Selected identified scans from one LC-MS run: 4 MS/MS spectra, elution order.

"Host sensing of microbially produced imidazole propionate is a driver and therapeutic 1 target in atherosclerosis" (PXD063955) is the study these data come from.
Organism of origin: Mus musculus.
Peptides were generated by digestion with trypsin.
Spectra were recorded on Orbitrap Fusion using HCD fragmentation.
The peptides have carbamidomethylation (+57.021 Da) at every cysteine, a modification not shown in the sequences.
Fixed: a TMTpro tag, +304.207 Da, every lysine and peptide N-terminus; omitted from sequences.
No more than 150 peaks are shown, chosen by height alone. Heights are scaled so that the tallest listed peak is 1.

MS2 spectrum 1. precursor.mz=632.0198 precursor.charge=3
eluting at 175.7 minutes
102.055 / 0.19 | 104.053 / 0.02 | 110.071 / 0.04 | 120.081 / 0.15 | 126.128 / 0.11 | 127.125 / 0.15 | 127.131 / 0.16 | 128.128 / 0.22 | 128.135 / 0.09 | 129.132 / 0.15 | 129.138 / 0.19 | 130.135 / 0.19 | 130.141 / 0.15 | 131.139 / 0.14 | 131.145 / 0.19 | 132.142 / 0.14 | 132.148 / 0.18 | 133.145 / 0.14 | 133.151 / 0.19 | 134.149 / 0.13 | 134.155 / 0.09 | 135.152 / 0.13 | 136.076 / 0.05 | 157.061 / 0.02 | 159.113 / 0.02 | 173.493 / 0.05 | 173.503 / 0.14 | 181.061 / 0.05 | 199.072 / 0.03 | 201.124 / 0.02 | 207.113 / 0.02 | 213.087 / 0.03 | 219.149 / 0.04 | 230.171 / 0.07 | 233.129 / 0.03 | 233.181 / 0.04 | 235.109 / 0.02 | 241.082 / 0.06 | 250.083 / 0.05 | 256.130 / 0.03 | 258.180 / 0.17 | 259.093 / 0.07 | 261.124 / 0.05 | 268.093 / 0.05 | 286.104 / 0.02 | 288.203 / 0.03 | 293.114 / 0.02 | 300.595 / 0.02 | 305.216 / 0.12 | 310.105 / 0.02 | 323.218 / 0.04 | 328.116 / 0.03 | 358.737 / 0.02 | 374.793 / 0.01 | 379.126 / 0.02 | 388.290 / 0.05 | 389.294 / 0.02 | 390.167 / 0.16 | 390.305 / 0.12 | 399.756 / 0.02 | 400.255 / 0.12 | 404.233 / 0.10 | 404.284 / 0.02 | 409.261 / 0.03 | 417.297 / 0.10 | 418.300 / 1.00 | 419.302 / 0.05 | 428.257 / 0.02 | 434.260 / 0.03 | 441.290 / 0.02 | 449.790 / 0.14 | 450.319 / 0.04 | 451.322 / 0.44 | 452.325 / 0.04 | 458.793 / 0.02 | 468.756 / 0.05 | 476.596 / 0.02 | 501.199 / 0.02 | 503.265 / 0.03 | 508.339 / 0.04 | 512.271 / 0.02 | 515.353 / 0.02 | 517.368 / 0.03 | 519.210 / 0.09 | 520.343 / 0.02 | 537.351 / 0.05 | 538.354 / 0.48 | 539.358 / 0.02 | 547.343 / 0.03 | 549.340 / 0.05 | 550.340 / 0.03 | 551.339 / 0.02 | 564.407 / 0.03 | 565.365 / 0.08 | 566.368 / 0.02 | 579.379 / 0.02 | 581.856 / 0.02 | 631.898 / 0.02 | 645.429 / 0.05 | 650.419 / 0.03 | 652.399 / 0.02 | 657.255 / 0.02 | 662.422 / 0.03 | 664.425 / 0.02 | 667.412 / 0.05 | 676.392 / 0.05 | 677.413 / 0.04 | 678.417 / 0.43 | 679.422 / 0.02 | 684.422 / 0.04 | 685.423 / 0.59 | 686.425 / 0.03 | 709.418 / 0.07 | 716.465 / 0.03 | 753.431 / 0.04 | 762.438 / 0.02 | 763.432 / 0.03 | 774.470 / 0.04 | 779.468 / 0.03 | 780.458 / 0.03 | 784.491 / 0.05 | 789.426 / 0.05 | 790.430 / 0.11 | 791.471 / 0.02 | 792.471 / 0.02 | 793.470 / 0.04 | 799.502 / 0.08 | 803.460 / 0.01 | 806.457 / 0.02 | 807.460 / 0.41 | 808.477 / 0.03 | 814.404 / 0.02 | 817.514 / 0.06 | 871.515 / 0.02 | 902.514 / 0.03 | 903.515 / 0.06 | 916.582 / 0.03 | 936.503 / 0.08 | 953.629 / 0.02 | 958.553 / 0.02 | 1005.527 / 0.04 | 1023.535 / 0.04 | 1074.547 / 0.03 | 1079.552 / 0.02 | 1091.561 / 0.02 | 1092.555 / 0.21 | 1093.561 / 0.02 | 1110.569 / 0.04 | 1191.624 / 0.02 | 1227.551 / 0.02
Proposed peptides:
1. IPYEESSVFSK	confident
Monoisotopic mass: 1893.0381 Da; Source protein: HSPB1-associated protein 1 (Hspbap1, Q8BK58); Observed mass: 1893.038 Da; Order not shown by the fragments: none
Fragment matches:
* 418.30 = b1
* 685.42 = y3
* 538.35 = y2
* 451.32 = y1
* 678.42 = b3
* 807.46 = b4
* 128.13 = reporter
* 1092.56 = b7-H2O
* 133.15 = reporter
* 129.14 = reporter
* 102.06 = immonium E
* 131.15 = reporter
* 130.14 = reporter
* 132.15 = reporter
* 390.17 = internal-PYE
* 127.13 = reporter
* 127.13 = reporter
* 130.14 = reporter
* 129.13 = reporter
* 120.08 = immonium F
* 133.15 = reporter
* 132.14 = reporter
* 131.14 = reporter
* 134.15 = reporter
* 135.15 = reporter
* 390.31 = a1
* 305.22 = whole tag
* 126.13 = reporter
* 134.16 = reporter
* 128.14 = reporter
* 519.21 = internal-PYEE
* 936.50 = b5
* 259.09 = internal-EE
* 241.08 = internal-EE-H2O
* 784.49 = y4
* 261.12 = internal-PY
* 419.30 = b1 isotope
* 667.41 = y3-H2O
* 136.08 = immonium Y
* 452.33 = y1 isotope
* 1110.57 = b7
* 1005.53 = b6-H2O
* 1023.54 = b6
* 233.13 = internal-PY-CO
* 650.42 = a3
* 779.47 = a4
* 686.43 = y3 isotope
* 235.11 = internal-FS
* 515.35 = b2
* 207.11 = internal-FS-CO
* 958.55 = y6
* 539.36 = y2 isotope
* 679.42 = b3 isotope
* 1093.56 = b7-H2O isotope
* 1191.62 = b8-H2O
* 520.34 = y2-H2O
* 293.11 = internal-YE
* 871.52 = y5

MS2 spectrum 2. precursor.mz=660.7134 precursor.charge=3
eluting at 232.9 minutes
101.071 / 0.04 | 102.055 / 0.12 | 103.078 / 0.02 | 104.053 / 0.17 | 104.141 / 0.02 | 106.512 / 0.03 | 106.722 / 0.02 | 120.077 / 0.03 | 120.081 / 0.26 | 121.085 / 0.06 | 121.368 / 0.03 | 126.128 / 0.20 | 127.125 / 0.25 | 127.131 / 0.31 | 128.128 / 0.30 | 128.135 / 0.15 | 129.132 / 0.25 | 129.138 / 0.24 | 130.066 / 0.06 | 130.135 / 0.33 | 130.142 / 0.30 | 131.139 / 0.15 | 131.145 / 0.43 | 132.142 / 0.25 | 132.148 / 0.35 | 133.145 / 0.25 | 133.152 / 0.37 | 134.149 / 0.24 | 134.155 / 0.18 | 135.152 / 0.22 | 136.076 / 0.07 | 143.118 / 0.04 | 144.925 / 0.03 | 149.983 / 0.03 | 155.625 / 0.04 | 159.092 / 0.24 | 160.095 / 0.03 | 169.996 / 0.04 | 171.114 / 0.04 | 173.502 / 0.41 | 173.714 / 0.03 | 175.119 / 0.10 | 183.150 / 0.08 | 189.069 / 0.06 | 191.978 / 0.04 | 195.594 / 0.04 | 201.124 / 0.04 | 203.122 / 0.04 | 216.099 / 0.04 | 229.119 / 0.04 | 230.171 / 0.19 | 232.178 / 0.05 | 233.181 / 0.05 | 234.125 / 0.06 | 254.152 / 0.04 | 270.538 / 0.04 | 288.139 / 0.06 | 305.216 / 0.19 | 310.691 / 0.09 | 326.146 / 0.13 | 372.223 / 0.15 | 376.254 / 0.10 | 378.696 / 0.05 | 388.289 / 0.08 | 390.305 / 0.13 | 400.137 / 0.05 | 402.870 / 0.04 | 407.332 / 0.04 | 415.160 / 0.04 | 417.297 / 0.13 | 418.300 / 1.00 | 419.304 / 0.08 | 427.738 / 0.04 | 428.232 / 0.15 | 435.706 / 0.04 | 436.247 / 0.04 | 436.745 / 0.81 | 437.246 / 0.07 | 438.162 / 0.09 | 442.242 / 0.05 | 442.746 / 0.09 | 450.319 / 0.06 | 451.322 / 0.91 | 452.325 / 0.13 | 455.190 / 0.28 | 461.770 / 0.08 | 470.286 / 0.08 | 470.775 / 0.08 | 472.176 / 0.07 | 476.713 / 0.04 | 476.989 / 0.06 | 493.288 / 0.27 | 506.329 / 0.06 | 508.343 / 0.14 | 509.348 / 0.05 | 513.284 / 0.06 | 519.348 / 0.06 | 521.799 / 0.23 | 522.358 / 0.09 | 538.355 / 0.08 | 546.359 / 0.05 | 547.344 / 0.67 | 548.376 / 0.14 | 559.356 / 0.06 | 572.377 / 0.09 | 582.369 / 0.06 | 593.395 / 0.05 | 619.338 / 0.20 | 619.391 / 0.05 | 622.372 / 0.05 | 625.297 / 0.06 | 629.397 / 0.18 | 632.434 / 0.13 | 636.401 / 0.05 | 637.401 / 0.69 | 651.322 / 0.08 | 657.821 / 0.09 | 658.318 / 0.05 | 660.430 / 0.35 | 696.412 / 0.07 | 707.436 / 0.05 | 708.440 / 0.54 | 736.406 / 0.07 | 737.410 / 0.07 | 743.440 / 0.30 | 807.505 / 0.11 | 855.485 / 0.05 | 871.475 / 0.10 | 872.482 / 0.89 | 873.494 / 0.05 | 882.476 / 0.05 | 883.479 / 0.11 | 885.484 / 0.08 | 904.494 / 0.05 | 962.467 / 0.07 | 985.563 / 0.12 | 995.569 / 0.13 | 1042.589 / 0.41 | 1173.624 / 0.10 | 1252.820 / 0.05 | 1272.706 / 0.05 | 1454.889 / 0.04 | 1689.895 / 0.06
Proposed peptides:
1. LPGGNEIGMVAWK	confident
Monoisotopic mass: 1979.1159 Da; Source protein: Acetyl-CoA carboxylase 1 (Acaca, Q5SWU9); Observed mass: 1979.118 Da; Order not shown by the fragments: P2-G3
Fragment matches:
* 418.30 = b1
* 451.32 = y1
* 872.48 = b6
* 637.40 = y2
* 708.44 = y3
* 131.15 = reporter
* 1042.59 = b8
* 133.15 = reporter
* 132.15 = reporter
* 130.14 = reporter
* 127.13 = reporter
* 743.44 = b5
* 128.13 = reporter
* 130.14 = reporter
* 455.19 = internal-PGGNE
* 132.14 = reporter
* 127.13 = reporter
* 133.15 = reporter
* 129.13 = reporter
* 134.15 = reporter
* 129.14 = reporter
* 159.09 = immonium W
* 135.15 = reporter
* 126.13 = reporter
* 305.22 = whole tag
* 134.16 = reporter
* 629.40 = b4
* 104.05 = immonium M
* 131.14 = reporter
* 128.14 = reporter
* 452.33 = y1 isotope
* 995.57 = y6
* 326.15 = internal-PGGN
* 390.31 = a1
* 985.56 = b7
* 102.06 = immonium E
* 807.51 = y4
* 1173.62 = b9
* 310.69 = y2-NH3++
* 572.38 = b3
* 419.30 = b1 isotope
* 288.14 = internal-GMV
* 189.07 = internal-GM
* 1272.71 = b10
* 619.39 = y2-H2O
* 143.12 = internal-IG-CO
* 171.11 = internal-IG
* 160.10 = immonium W isotope

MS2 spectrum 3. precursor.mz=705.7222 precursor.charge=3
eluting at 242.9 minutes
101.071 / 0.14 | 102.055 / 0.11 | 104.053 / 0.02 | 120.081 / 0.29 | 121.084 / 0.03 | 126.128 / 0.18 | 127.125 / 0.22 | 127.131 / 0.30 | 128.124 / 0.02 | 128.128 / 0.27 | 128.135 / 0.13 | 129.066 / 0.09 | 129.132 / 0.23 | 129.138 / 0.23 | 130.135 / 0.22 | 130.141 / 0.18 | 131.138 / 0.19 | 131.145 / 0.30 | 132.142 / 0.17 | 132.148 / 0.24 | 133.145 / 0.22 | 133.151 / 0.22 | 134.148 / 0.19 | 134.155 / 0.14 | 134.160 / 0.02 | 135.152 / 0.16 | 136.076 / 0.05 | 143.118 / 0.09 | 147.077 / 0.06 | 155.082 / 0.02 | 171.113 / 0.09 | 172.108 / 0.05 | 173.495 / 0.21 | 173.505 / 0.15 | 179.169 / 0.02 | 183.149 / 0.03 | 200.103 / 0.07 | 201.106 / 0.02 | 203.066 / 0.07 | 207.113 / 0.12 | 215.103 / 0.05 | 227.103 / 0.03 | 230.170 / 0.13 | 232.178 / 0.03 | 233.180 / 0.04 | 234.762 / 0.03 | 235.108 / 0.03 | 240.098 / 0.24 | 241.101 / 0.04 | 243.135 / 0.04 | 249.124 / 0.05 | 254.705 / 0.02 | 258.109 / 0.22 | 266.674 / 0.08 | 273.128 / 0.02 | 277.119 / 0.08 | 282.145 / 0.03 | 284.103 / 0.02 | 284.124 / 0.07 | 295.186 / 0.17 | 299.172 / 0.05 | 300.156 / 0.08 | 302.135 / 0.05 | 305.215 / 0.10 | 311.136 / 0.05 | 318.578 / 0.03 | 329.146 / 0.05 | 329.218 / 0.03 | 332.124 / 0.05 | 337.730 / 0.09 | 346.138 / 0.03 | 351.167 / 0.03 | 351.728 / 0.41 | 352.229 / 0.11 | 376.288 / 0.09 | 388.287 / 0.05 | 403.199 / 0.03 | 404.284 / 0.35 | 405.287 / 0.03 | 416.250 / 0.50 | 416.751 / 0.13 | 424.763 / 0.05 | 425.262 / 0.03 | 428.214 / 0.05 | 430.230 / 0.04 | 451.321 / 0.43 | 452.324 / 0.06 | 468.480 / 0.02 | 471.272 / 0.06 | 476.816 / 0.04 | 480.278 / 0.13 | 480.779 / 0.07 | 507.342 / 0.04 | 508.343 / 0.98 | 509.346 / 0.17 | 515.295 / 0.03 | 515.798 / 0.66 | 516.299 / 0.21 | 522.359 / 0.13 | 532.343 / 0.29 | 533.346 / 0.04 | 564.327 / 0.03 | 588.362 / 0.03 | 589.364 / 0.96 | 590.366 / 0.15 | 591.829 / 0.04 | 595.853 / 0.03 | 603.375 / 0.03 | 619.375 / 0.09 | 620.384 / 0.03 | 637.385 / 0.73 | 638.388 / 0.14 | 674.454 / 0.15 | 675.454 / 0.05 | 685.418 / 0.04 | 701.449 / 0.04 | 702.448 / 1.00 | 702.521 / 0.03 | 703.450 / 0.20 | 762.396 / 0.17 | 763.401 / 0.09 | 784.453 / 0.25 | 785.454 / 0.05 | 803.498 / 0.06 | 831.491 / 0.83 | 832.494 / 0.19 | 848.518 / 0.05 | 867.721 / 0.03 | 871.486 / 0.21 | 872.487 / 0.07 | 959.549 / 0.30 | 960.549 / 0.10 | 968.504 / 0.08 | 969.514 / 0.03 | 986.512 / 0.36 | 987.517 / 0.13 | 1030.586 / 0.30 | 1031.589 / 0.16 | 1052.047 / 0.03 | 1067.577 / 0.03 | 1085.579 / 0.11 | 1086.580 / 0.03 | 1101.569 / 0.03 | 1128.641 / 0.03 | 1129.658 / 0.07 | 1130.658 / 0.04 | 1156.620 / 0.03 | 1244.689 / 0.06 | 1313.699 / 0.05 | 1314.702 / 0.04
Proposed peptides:
1. VQGLEQAVDSFEGK	confident
Monoisotopic mass: 2114.1505 Da; Source protein: BAG family molecular chaperone regulator 3 (Bag3, Q9JLV1); Observed mass: 2114.145 Da; Order not shown by the fragments: none
Fragment matches:
* 702.45 = b4
* 508.34 = y2
* 589.36 = b3
* 831.49 = b5
* 637.39 = y3
* 451.32 = y1
* 986.51 = y6
* 404.28 = b1
* 1030.59 = b7
* 131.15 = reporter
* 959.55 = b6
* 127.13 = reporter
* 120.08 = immonium F
* 532.34 = b2
* 128.13 = reporter
* 784.45 = y4
* 132.15 = reporter
* 240.10 = internal-EQ-H2O
* 129.14 = reporter
* 129.13 = reporter
* 133.15 = reporter
* 258.11 = internal-EQ
* 127.13 = reporter
* 133.15 = reporter
* 130.14 = reporter
* 871.49 = y5
* 703.45 = b4 isotope
* 832.49 = b5 isotope
* 134.15 = reporter
* 131.14 = reporter
* 126.13 = reporter
* 130.14 = reporter
* 509.35 = y2 isotope
* 132.14 = reporter
* 135.15 = reporter
* 1031.59 = b7 isotope
* 674.45 = a4
* 590.37 = b3 isotope
* 101.07 = immonium Q
* 134.16 = reporter
* 638.39 = y3 isotope
* 128.14 = reporter
* 987.52 = y6 isotope
* 207.11 = internal-SF-CO
* 1085.58 = y7
* 102.06 = immonium E
* 305.22 = whole tag
* 960.55 = b6 isotope
* 619.38 = y3-H2O
* 143.12 = internal-GL-CO
* 171.11 = internal-GL
* 376.29 = a1
* 968.50 = y6-H2O
* 300.16 = internal-GLE
* 277.12 = internal-FE
* 1129.66 = b8
* 872.49 = y5 isotope
* 200.10 = internal-QA
* 284.12 = internal-VDS-H2O
* 203.07 = internal-DS
* 452.32 = y1 isotope
* 1244.69 = b9
* 803.50 = a5
* 785.45 = y4 isotope
* 215.10 = internal-VD
* 428.21 = internal-QGLE
* 172.11 = internal-QA-CO
* 299.17 = internal-QGL
* 311.14 = internal-EQA-H2O
* 675.45 = a4 isotope
* 249.12 = internal-FE-CO
* 1313.70 = b10-H2O
* 329.15 = internal-EQA
* 302.14 = internal-VDS
* 1314.70 = b10-H2O isotope
* 241.10 = internal-EQ-H2O isotope
* 243.14 = internal-LE
* 1130.66 = b8 isotope
* 533.35 = b2 isotope
* 685.42 = b4-NH3
* 1156.62 = y8
* 969.51 = y6-H2O isotope
* 235.11 = internal-SF
* 282.15 = internal-GLE-H2O
* 1086.58 = y7 isotope
* 405.29 = b1 isotope
* 1067.58 = y7-H2O
* 620.38 = y3-H2O isotope
* 121.08 = immonium F isotope
* 201.11 = internal-QA isotope
* 128.12 = reporter
* 134.16 = reporter

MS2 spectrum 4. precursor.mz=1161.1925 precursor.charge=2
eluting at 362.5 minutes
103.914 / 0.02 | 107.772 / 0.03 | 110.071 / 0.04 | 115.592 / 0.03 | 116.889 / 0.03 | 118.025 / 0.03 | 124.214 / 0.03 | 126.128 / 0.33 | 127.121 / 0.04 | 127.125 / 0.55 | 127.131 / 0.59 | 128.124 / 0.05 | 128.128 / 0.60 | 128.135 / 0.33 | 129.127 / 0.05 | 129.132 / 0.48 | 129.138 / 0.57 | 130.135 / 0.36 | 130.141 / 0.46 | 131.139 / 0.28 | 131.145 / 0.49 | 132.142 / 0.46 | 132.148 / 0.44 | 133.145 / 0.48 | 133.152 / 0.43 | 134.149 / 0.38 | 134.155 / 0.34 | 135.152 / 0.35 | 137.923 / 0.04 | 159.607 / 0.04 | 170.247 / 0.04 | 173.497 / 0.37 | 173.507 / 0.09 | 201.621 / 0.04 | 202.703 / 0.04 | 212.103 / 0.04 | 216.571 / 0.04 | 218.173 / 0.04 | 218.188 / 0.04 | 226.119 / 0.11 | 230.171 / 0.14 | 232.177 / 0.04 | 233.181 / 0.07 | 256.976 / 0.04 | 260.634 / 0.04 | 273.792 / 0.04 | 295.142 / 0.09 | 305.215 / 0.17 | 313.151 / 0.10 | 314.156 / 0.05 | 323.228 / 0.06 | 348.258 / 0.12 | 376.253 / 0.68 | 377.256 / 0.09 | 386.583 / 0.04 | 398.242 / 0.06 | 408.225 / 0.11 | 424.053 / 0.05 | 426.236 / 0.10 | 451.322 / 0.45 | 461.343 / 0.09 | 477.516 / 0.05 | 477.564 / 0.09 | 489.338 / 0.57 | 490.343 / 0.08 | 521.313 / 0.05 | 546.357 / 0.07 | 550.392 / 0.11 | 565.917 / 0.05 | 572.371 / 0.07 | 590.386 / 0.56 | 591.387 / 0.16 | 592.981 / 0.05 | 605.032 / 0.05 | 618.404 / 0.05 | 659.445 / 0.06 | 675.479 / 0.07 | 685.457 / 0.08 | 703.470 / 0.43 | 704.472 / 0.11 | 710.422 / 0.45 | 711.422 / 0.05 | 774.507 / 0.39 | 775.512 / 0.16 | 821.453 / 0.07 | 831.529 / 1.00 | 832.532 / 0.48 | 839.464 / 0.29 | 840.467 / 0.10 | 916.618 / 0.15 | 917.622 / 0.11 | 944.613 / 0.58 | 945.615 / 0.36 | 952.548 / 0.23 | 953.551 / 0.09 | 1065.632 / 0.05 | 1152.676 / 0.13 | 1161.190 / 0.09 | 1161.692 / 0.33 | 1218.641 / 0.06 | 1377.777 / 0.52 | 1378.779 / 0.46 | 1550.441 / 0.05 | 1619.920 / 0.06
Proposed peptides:
1. AITIAGIPQSIIECVK	confident
Monoisotopic mass: 2320.3685 Da; Source protein: Poly(rC)-binding protein 2 (Pcbp2, Q61990); Observed mass: 2320.370 Da; Order not shown by the fragments: P8-Q9
Fragment matches:
* 831.53 = b6
* 376.25 = b1
* 128.13 = reporter
* 127.13 = reporter
* 944.61 = b7
* 129.14 = reporter
* 489.34 = b2
* 590.39 = b3
* 127.13 = reporter
* 1377.78 = y9
* 131.15 = reporter
* 832.53 = b6 isotope
* 133.15 = reporter
* 129.13 = reporter
* 1378.78 = y9 isotope
* 132.14 = reporter
* 130.14 = reporter
* 710.42 = y3
* 451.32 = y1
* 132.15 = reporter
* 133.15 = reporter
* 703.47 = b4
* 774.51 = b5
* 134.15 = reporter
* 945.62 = b7 isotope
* 130.14 = reporter
* 135.15 = reporter
* 134.16 = reporter
* 126.13 = reporter
* 128.14 = reporter
* 839.46 = y4
* 131.14 = reporter
* 952.55 = y5
* 305.22 = whole tag
* 591.39 = b3 isotope
* 775.51 = b5 isotope
* 916.62 = a7
* 1152.68 = y7
* 348.26 = a1
* 917.62 = a7 isotope
* 226.12 = internal-PQ
* 704.47 = b4 isotope
* 550.39 = y2
* 840.47 = y4 isotope
* 313.15 = internal-PQS
* 426.24 = internal-IPQS
* 295.14 = internal-PQS-H2O
* 461.34 = a2
* 953.55 = y5 isotope
* 377.26 = b1 isotope
* 1161.19 = precursor++
* 490.34 = b2 isotope
* 685.46 = b4-H2O
* 675.48 = a4
* 572.37 = b3-H2O
* 821.45 = y4-H2O
* 711.42 = y3 isotope
* 128.12 = reporter
* 1065.63 = y6
* 129.13 = reporter
* 314.16 = internal-PQS isotope
* 127.12 = reporter